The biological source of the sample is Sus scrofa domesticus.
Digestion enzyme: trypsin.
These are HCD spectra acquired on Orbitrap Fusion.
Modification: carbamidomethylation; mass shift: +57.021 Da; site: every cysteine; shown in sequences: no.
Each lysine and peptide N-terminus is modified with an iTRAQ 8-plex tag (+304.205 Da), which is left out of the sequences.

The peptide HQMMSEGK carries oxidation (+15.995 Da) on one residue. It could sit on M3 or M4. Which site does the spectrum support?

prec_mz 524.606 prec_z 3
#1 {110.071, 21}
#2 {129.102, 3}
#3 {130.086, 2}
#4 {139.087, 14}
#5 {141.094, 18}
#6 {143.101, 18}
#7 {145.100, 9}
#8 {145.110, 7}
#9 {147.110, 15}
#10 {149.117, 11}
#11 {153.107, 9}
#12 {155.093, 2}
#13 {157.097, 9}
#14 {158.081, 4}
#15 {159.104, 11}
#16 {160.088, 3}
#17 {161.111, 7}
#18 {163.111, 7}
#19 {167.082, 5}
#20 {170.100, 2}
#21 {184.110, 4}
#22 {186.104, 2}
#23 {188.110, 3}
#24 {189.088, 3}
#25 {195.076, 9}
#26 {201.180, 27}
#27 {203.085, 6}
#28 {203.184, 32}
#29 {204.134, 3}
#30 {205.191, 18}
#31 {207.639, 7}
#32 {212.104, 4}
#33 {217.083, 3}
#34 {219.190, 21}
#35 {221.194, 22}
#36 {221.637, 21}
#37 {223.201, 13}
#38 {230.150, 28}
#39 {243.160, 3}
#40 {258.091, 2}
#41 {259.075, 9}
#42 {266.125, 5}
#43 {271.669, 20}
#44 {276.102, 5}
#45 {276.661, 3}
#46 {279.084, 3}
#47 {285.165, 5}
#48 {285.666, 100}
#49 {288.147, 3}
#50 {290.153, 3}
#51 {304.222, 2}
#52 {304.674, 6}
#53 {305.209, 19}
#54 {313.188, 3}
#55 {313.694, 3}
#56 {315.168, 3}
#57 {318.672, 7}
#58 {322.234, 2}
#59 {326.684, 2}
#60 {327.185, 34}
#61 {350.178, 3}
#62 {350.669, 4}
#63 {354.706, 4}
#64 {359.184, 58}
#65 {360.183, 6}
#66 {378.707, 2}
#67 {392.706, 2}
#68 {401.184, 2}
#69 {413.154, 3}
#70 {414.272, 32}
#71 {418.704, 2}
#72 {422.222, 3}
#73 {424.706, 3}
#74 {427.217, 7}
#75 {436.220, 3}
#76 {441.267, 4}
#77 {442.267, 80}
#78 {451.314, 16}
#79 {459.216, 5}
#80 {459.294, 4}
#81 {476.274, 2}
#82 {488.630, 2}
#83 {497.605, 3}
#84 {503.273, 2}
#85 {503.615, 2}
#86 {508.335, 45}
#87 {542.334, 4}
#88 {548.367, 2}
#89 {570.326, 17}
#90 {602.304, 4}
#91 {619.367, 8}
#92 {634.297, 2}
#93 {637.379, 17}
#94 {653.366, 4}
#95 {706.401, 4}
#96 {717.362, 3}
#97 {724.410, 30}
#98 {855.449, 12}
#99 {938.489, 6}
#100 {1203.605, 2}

So it is M3: HQM(ox)MSEGK. The ions b3++ at 359.184, b3 at 717.362 and y5 at 855.449 fit M3 and not M4.

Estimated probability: 99%
Peak labels: [(451.31, "y1"), (508.34, "y2"), (637.38, "y3"), (724.41, "y4"), (855.45, "y5"), (442.27, "b1"), (221.64, "b1++"), (570.33, "b2"), (285.67, "b2++"), (717.36, "b3"), (359.18, "b3++"), (424.71, "b4++"), (619.37, "y3-H2O"), (706.40, "y4-H2O"), (938.49, "y6-CH4SO"), (276.66, "b2-H2O++"), (653.37, "b3-CH4SO"), (350.18, "b3-H2O++"), (350.67, "b3-NH3++"), (459.22, "b5-H2O++"), (414.27, "a1"), (542.33, "a2"), (503.27, "prec-CH4SO+++"), (189.09, "int. SE-CO"), (217.08, "int. SE"), (279.08, "int. M(ox)M"), (110.07, "immonium H"), (305.21, "tag ion")]